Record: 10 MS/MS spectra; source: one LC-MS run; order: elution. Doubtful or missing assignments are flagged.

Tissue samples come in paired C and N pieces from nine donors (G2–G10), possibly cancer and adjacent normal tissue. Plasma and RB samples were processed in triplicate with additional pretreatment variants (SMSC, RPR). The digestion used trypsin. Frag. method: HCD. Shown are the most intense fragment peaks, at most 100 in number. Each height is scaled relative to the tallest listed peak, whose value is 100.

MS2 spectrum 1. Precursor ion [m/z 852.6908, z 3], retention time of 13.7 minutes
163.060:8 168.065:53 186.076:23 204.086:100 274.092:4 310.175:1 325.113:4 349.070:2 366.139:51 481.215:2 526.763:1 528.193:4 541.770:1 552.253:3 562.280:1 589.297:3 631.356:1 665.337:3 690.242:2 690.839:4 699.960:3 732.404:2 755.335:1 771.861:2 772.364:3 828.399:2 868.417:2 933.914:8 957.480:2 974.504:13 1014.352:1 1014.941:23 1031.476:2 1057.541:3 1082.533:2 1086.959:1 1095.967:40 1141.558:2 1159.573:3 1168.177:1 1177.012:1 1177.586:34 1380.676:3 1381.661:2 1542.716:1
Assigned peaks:
168.07,oxonium HexNAc-2H2O
186.08,oxonium HexNAc-H2O
204.09,oxonium HexNAc
310.18,y2+
366.14,oxonium HexHexNAc
481.22,b4+
528.19,oxonium Hex2HexNAc
552.25,b5+
589.30,Y1++
631.36,y5+
665.34,b6+
690.84,Y2++
732.40,y6+
771.86,Y3++
772.36,Y3++ isotope
828.40,b7+
933.91,Y5++
974.50,Y0+
1177.59,Y1+
1380.68,Y2+
1542.72,Y3+
Putative peptide: N(HexNAc3Hex6)QTHAIYK
How sure: 90%
Observed mass: 2555.051 Da

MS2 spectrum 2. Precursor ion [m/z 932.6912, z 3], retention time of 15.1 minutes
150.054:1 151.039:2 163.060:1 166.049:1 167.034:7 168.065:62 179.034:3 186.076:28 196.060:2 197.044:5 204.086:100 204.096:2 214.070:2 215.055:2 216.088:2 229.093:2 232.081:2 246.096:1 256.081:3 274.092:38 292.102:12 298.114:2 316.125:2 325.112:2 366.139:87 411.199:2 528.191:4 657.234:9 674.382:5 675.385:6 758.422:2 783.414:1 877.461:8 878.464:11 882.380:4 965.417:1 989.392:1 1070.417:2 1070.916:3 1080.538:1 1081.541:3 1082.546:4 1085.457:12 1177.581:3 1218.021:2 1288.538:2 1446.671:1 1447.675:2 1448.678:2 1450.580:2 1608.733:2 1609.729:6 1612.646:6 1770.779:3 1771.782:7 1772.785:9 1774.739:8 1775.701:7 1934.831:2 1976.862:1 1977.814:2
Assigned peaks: no assignments
Putative peptide: none found
Observed mass: 2795.052 Da

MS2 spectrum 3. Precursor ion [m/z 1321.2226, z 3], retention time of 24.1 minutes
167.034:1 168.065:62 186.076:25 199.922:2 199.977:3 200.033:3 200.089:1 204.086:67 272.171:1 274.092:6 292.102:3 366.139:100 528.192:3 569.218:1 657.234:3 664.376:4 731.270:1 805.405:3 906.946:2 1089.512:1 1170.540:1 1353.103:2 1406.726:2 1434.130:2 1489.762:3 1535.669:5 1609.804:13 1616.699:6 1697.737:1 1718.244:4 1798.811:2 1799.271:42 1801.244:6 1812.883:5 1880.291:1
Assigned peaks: no assignments
Putative peptide: unidentified
Observed mass: 3960.646 Da

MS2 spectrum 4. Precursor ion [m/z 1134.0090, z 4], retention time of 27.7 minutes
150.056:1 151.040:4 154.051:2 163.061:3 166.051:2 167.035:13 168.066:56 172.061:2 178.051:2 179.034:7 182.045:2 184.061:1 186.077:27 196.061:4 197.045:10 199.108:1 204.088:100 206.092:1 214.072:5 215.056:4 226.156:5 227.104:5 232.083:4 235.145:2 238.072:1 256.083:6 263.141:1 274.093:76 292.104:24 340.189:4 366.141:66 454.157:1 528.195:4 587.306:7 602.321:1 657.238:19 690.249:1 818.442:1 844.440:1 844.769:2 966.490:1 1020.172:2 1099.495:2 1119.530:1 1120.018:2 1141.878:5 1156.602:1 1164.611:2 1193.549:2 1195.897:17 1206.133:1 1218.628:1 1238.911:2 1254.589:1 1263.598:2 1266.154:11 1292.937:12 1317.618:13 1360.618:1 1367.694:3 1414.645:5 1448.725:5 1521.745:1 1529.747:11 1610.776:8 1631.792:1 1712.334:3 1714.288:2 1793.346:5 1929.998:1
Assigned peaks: no assignments
Putative peptide: unidentified
Observed mass: 4532.007 Da

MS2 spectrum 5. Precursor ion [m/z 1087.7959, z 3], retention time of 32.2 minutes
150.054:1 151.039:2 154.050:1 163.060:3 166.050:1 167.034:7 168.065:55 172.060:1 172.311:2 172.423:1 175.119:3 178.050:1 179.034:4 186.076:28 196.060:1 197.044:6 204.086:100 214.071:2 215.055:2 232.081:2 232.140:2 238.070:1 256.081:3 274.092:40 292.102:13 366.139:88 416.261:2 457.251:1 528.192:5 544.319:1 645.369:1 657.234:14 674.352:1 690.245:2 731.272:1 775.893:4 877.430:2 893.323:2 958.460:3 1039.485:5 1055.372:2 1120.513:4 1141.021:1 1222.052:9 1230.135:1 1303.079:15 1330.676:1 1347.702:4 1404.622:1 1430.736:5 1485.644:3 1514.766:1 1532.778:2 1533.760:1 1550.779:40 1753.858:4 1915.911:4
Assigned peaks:
168.07,oxonium HexNAc-2H2O
175.12,y1+
186.08,oxonium HexNAc-H2O
204.09,oxonium HexNAc
232.14,y2+
274.09,oxonium NeuAc-H2O
292.10,oxonium NeuAc
366.14,oxonium HexHexNAc
416.26,y4+
528.19,oxonium Hex2HexNAc
544.32,y5+
645.37,y6+
657.23,oxonium HexHexNAcNeuAc
674.35,Y0++
775.89,Y1++
877.43,Y2++
958.46,Y3++
1039.49,Y4++
1120.51,Y5++
1347.70,Y0+
1550.78,Y1+
1753.86,Y2+
1915.91,Y3+
Putative peptide: ALGFEN(HexNAc4Hex5NeuAc1)ATQALGR
How sure: 90%
Observed mass: 3260.366 Da

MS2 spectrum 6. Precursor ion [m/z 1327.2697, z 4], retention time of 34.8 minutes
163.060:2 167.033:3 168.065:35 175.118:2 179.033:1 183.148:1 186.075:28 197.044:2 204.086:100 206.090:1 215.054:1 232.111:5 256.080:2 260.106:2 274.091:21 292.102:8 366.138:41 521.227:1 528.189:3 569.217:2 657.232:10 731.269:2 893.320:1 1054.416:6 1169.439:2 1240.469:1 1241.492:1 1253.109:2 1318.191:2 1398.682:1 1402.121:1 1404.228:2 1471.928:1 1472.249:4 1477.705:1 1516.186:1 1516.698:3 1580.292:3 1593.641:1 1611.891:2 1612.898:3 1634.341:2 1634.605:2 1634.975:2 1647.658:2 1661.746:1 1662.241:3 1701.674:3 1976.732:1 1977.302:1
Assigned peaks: no assignments
Putative peptide: no peptide assigned
Observed mass: 5305.050 Da

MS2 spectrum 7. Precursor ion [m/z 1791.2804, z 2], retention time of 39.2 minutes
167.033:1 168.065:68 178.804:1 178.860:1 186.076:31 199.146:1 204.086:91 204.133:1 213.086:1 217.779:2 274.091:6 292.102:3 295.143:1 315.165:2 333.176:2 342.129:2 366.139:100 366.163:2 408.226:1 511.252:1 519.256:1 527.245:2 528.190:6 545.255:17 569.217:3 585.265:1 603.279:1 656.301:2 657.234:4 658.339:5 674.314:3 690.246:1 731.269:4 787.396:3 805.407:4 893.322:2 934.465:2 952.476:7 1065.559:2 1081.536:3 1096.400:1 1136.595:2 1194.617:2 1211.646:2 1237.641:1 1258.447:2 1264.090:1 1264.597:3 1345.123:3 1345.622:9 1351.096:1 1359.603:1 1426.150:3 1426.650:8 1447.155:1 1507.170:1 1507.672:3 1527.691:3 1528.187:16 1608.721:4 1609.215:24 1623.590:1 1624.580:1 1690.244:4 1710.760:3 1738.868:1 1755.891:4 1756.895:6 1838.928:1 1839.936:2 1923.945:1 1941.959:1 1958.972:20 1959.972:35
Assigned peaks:
168.07,oxonium HexNAc-2H2O
186.08,oxonium HexNAc-H2O
204.09,oxonium HexNAc
204.13,y2+
213.09,int(PD)
295.14,int(FF)
315.17,y3-H2O+
333.18,y3+
342.13,int(PDE)
366.14,oxonium HexHexNAc
408.23,int(IFF)
519.26,b5+
527.25,y5-H2O+
528.19,oxonium Hex2HexNAc
545.26,y5+
603.28,b6-NH3+
658.34,y6+
674.31,b7-NH3+
787.40,b8-NH3+
805.41,y7+
934.47,b9-NH3+
952.48,y8+
1065.56,y9+
1081.54,b10-NH3+
1136.60,y10+
1194.62,b11-NH3+
1211.65,b11+
1237.64,y11+
1755.89,Y0+
1756.90,Y0+ isotope
1958.97,Y1+
1959.97,Y1+ isotope
Putative peptide: YLGNATAIFFLPDEGK plus an N-glycan near 1826 Da; its composition is open
How sure: 90%
Observed mass: 3580.546 Da

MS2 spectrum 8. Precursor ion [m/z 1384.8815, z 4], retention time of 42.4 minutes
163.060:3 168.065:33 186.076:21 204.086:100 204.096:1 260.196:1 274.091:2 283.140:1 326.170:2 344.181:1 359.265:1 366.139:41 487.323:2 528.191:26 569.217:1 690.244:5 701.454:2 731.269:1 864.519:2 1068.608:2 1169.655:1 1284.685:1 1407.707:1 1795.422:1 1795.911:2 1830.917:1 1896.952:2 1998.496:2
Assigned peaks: no assignments
Putative peptide: not identified
Observed mass: 5535.497 Da

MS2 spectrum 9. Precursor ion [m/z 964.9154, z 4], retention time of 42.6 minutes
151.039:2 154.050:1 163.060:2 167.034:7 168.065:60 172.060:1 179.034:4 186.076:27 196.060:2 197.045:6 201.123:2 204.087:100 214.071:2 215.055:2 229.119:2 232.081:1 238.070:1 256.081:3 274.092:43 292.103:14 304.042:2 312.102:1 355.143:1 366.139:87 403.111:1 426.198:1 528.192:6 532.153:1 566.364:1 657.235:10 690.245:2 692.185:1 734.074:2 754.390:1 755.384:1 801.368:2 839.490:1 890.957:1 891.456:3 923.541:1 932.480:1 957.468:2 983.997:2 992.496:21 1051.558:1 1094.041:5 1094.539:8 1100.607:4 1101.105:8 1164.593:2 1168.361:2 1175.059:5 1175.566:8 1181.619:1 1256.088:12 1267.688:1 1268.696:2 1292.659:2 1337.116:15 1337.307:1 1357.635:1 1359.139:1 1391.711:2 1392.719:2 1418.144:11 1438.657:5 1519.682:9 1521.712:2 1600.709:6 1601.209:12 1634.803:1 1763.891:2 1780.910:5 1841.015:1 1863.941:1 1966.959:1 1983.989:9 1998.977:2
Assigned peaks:
168.07,oxonium HexNAc-2H2O
186.08,oxonium HexNAc-H2O
201.12,a2+
204.09,oxonium HexNAc
229.12,b2+
274.09,oxonium NeuAc-H2O
292.10,oxonium NeuAc
366.14,oxonium HexHexNAc
426.20,b4-H2O+
528.19,oxonium Hex2HexNAc
657.24,oxonium HexHexNAcNeuAc
754.39,y6+
801.37,b7+
890.96,Y0++
891.46,Y0++ isotope
992.50,Y1++
1094.04,Y2++
1094.54,Y2++ isotope
1164.59,b10+
1175.06,Y3++
1175.57,Y3++ isotope
1256.09,Y4++
1292.66,b11+
1337.12,Y5++
1391.71,b12+
1392.72,b12+ isotope
1634.80,b14+
1780.91,Y0+
1983.99,Y1+
Putative peptide: DLQSLEDILHQVEN(HexNAc4Hex6NeuAc1)K
How sure: 90%
Observed mass: 3855.632 Da

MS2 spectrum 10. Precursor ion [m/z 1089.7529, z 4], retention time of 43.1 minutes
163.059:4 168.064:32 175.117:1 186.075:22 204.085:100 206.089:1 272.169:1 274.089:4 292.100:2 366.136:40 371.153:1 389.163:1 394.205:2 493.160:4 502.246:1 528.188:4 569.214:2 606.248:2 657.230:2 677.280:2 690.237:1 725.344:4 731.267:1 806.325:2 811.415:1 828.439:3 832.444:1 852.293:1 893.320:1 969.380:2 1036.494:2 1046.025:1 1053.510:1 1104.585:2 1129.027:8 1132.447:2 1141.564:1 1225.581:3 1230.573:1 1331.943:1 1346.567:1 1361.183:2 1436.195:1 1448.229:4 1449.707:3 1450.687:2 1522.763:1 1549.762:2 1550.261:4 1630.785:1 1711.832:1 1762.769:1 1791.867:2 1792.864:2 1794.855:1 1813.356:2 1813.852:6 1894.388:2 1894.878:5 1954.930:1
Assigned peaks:
168.06,oxonium HexNAc-2H2O
175.12,y1+
186.08,oxonium HexNAc-H2O
204.09,oxonium HexNAc
366.14,oxonium HexHexNAc
371.15,b4-H2O+
389.16,b4+
502.25,b5+
528.19,oxonium Hex2HexNAc
811.42,b8-NH3+
828.44,b8+
1104.59,b10+
1448.23,Y1++
1549.76,Y2++
1550.26,Y2++ isotope
1630.79,Y3++
Putative peptide: SDSVILNVLYGPDAPTISPLNTSYR carrying about 1664 Da of N-glycan of unsettled composition
How sure: 90%
Observed mass: 4354.982 Da